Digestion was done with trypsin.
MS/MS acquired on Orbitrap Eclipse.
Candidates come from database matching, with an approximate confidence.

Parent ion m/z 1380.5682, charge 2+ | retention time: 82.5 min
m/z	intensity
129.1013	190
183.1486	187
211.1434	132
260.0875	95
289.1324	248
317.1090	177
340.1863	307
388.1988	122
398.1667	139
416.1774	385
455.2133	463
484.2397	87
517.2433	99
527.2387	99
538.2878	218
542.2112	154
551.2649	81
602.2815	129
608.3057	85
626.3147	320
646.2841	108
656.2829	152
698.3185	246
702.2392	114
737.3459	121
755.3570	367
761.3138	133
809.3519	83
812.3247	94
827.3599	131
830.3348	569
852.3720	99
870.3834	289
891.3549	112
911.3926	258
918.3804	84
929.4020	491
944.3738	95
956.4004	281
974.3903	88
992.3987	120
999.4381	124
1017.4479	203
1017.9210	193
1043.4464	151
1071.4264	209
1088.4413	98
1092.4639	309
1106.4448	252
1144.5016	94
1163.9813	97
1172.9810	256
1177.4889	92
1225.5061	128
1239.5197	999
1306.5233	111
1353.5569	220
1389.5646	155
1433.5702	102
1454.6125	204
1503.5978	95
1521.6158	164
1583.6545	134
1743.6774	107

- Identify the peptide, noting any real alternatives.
  VGSGDPLEDFC[+57.0215]ETNPADEEC[+57.0215]KVYE (very high)

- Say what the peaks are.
  a2 (129.1013), int(PL-CO) (183.1486), int(PL) (211.1434), int(SGD) (260.0875), int(C[+57.0215]K) (289.1324), int(GSGD) (317.1090), int(PLE) (340.1863), int(C[+57.0215]KV) (388.1988), b5-H2O (398.1667), b5 (416.1774), int(DPLE) (455.2133), int(EC[+57.0215]KV) (517.2433), y4 (538.2878), int(PADEE) (542.2112), int(C[+57.0215]KVY) (551.2649), int(PLEDF) (602.2815), b7-H2O (608.3057), b7 (626.3147), y5 (698.3185), int(PADEEC[+57.0215]) (702.2392), b8-H2O (737.3459), b8 (755.3570), y6-H2O (809.3519), y6 (827.3599), b9-H2O (852.3720), b9 (870.3834), y7 (956.4004), b10-H2O (999.4381), b10 (1017.4479), y8 (1071.4264), y19-H2O++ (1163.9813), y19++ (1172.9810), b11 (1177.4889), b22++ (1225.5061), y10 (1239.5197), b12 (1306.5233), y11 (1353.5569), b13-H2O (1389.5646), y12 (1454.6125), b14-H2O (1503.5978), b14 (1521.6158), y13 (1583.6545), y14 (1743.6774)

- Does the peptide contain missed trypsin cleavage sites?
  Yes; the enzyme missed 1, after K21.

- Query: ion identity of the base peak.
  Identity of m/z 1239.5197: y10 - the last 10 residues (PADEECKVYE), charge 1+.